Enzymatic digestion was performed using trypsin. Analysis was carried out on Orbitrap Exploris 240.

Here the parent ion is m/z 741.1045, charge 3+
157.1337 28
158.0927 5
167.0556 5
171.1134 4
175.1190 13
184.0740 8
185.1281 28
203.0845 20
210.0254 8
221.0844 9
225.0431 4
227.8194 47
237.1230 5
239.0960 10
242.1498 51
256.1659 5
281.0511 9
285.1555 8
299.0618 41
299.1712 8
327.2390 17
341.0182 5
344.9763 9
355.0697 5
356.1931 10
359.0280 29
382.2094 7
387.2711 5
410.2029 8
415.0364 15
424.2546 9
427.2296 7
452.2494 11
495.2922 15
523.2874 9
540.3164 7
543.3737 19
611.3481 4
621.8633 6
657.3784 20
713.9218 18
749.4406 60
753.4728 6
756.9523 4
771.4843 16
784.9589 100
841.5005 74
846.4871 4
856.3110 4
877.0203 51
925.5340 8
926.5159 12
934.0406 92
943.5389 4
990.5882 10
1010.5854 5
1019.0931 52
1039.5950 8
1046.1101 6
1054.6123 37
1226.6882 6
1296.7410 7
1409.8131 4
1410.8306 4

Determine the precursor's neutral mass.
The calculation (m/z − 1.00728) × 3 returns 2220.292 Da.

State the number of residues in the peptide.
Peptide length = 22 residues.

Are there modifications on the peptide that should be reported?
The answer is no.

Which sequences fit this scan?
IAGLNALAAIASVIGDLDRIVR
Est. probability: 99%

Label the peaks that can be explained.
157.13  a2
158.09  y1-NH3
171.11  internal GL
175.12  y1
185.13  b2
242.15  b3
256.17  internal ALA
285.16  internal GLN
299.17  internal LNA
356.19  internal AGLN
387.27  y3
452.25  b5-NH3
523.29  b6-NH3
540.32  b6
543.37  y4
621.86  y11++
657.38  y12++
713.92  y13++
749.44  y14++
753.47  y6-H2O
771.48  y6
784.96  y15++
841.50  y16++
877.02  y17++
934.04  y18++
943.54  y8
990.59  y19++
1010.59  y20-NH3++
1019.09  y20++
1039.60  y9-NH3
1054.61  y21++
1409.81  y13-NH3

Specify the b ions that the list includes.
b2, b3 and b6.

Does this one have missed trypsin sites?
Total missed: 1 (after R19).

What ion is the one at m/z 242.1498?
The peak at m/z 242.1498 is the ion b3, which here means the first 3 residues (IAG), charge 1+.

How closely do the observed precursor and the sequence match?
The theoretical value, m/z 741.1057, yields a relative error of -1.7 ppm.